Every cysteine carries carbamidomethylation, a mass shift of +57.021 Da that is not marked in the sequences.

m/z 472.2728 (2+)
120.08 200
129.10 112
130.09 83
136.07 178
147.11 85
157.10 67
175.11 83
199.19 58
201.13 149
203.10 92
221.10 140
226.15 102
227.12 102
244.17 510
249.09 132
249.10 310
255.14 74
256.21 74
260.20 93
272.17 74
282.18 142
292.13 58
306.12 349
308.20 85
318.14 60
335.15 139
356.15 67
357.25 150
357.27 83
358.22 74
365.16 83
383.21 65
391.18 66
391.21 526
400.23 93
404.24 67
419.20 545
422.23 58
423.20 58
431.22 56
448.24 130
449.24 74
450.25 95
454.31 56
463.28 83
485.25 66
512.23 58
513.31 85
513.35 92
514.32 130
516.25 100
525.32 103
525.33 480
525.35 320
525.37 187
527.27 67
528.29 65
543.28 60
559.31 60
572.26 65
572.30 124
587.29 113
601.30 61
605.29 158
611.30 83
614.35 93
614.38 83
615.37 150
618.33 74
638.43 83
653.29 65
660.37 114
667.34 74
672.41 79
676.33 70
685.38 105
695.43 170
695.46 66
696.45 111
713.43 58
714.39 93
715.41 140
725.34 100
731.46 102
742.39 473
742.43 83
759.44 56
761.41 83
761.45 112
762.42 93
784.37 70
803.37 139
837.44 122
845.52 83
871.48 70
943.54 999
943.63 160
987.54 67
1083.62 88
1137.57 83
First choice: (pyro)-QHGIPALPK
How sure: 99%
Mods: cyclisation to pyroglutamate on the N-terminus
Monoisotopic mass: 942.5287 Da
Precursor error: +2.5 ppm
Explained intensity: 37%
Cleavages seen: 7 of 8
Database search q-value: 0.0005
Order not fixed by the main ion series: Q1-H2
Fragment ions:
y1 +K	147.11
y2 +P	244.17
y3 +L	357.25
y5 +PA	525.33
y6 +I	638.43
y7 +G	695.43
b2 +(pyro)-QH	249.10
b3 +G	306.12
b4 +I	419.20
b5 +P	516.25
b6 +A	587.29
y1-H2O	129.10
y1-NH3	130.09
a2	221.10
a4	391.21
precursor	943.54
internal IPA	282.18

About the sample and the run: Organism(s): Strongyloides stercoralis. Recorded for this sample: material: infective third-stage larvae (iL3); time: 3 days agar plate culture; extract: RapiGest SF in TEAB lysate, tryptic digest. Peptides were generated by digestion with trypsin. Measurements were performed with TripleTOF 5600 as the instrument.